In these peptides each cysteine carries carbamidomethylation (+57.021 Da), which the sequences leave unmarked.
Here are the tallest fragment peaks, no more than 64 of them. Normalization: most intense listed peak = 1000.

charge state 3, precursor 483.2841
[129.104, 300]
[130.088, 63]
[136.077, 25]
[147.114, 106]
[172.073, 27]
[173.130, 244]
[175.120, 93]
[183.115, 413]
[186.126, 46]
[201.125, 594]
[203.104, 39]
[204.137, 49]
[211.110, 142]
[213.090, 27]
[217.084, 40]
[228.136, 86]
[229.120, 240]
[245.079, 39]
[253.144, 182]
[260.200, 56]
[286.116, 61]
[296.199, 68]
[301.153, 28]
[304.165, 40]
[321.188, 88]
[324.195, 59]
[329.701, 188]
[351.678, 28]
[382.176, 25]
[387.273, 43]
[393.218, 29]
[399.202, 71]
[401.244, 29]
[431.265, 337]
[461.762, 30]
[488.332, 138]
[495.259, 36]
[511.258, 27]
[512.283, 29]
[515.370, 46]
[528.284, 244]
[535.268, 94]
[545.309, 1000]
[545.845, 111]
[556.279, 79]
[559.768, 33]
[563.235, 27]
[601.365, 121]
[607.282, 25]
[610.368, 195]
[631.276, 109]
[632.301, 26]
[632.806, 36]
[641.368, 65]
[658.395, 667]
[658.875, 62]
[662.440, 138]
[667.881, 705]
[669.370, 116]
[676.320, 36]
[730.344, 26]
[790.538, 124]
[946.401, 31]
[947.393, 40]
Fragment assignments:
mz,ion
175.120,y_1
387.273,y_3
515.370,y_4
662.440,y_5
790.538,y_6
488.332,y_8++
545.845,y_9++
610.368,y_10++
667.881,y_11++
229.120,b_2
601.365,y_10-H2O++
658.875,y_11-H2O++
211.110,b_2-H2O
201.125,a_2
301.153,internal-DGK
Peptide: IDEDGKKFKIVR
How sure: 99%
Modifications: none; Chemical formula: C65H110N18O19; Monoisotopic mass: 1446.8195 Da; Precursor error: +7.6 ppm; Explained intensity: 33%; Cleavages seen: 9 of 11; Neutral mass: 1446.830 Da; Order not shown by the fragments: G5-K6, I10-V11

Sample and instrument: Sample organism: Homo sapiens. Digestion was done with trypsin. Tandem mass spectra were obtained by HCD.